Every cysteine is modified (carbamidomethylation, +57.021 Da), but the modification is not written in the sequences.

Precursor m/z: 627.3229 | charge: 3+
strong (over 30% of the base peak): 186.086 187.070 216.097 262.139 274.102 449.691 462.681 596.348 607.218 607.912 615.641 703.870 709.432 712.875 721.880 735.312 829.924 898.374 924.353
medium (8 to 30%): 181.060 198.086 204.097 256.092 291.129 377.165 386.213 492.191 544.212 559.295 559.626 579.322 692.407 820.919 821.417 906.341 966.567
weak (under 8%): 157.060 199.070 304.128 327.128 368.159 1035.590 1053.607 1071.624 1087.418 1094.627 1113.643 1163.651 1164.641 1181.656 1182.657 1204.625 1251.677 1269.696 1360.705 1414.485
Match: QTRPILKEQSSSSFSQG
P(correct): 99%
Theoretical neutral mass: 1878.9436 Da
Bond coverage: 9 of 16
Species: Homo sapiens
Neutral mass: 1878.947 Da
Cleavage: one end was not made by the enzyme
What each peak is: 204.097 = y2 +QG, 291.129 = y3 +S, 386.213 = b3 +QTR, 596.348 = b5 +PI, 709.432 = b6 +L, 966.567 = b8 +KE, 1094.627 = b9 +Q, 1181.656 = b10 +S, 721.880 = b13^2+ +SSS, 186.086 = y2-H2O, 187.070 = y2-NH3, 274.102 = y3-NH3, 579.322 = b5-NH3, 692.407 = b6-NH3, 1163.651 = b10-H2O, 1164.641 = b10-NH3, 712.875 = b13-H2O^2+, 829.924 = b15-H2O^2+, 1182.657 = b10 isotope

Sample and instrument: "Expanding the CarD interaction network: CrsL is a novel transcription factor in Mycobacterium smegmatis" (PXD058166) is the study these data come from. Sample source (organism): Mycolicibacterium smegmatis. Sample details: material: cells; genotype: CarD-FLAG; treatment: anhydrotetracycline induction; dose: 1 ng/mL anhydrotetracycline; time: exponential phase (6 h); medium: Middlebrook 7H9 with 0.2% glycerol and 0.05% Tween 80; extract: anti-FLAG immunoprecipitation eluate. Protein cleavage by trypsin. Fragmentation by HCD; spectra measured on Orbitrap Fusion Lumos.